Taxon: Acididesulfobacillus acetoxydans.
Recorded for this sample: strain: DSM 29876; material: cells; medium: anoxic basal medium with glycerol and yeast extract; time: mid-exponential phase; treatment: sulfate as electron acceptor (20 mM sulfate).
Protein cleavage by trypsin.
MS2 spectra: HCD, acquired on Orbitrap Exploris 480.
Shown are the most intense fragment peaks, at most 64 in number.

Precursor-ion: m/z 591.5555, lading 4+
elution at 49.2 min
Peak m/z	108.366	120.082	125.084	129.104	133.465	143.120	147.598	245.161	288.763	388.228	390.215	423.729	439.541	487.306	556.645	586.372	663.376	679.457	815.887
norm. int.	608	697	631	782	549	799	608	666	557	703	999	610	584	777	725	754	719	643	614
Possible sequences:
* MVNIAMHGHNPVLSEM[Oxidation]VVAAAR - doubtful
* M[Oxidation]VNIAMHGHNPVLSEMVVAAAR - doubtful
* MVNIAM[Oxidation]HGHNPVLSEMVVAAAR - doubtful
These differ only in where the modification sits.
Precursor neutral mass: 2362.193 Da
Identified fragments under the best match: 388.228 -> y4, 487.306 -> y5, 586.372 -> y6, 815.887 -> b15^2+